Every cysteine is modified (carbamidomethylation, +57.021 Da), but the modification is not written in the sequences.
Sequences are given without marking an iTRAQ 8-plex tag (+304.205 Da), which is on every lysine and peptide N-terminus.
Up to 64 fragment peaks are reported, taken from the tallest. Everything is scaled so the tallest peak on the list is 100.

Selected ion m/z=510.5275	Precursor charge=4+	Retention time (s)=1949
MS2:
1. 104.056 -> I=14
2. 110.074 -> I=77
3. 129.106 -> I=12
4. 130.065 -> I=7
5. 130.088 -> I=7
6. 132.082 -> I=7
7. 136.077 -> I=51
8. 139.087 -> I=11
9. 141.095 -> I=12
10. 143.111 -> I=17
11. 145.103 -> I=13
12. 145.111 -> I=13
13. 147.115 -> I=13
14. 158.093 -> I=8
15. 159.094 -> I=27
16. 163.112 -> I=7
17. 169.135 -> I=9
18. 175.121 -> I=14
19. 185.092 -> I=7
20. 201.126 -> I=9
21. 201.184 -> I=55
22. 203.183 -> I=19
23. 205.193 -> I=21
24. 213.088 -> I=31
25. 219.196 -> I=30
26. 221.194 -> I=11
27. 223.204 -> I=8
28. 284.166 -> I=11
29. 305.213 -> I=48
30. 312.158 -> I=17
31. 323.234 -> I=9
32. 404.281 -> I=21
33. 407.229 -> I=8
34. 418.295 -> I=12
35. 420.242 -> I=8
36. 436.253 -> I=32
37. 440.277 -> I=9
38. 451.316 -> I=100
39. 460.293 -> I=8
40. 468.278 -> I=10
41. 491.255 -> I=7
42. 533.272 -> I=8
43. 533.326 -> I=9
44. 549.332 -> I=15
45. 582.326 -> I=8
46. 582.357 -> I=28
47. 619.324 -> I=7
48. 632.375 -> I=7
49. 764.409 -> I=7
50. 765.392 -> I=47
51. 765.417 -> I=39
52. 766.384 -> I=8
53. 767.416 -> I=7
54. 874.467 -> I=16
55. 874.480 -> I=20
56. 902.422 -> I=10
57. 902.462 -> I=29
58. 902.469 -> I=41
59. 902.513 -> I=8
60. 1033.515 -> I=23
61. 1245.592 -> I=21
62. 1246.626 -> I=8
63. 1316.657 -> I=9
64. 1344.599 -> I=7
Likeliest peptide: MLTDHMPDVLMK - very strong, 99%
PTMs: only the fixed ones; Formula: C75[13C]14H151N21[15N]2O24S3; Calculated mass: 2038.0875 Da; Precursor mass error: -3.2 ppm; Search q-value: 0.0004; Organism: Felis catus; Observed mass: 2038.081 Da; Stretches of unproven order: T3-D4, P7-D8, V9-L10
Fragment matches: 451.316 y1; 582.357 y2; 436.253 b1; 549.332 b2; 765.417 b4; 902.469 b5; 1033.515 b6; 1245.592 b8; 632.375 b3-H2O; 874.480 a5; 312.158 int(PDV); 110.074 imm H; 305.213 cleaved tag

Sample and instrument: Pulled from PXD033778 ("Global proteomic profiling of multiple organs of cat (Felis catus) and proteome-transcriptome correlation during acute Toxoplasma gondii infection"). The sample material stems from Felis catus. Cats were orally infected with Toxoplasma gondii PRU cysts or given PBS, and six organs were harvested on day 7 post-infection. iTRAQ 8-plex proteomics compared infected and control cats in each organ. Experimental condition: time: 7 days post-infection. Proteins were subjected to digestion with trypsin. Instrument | TripleTOF 5600.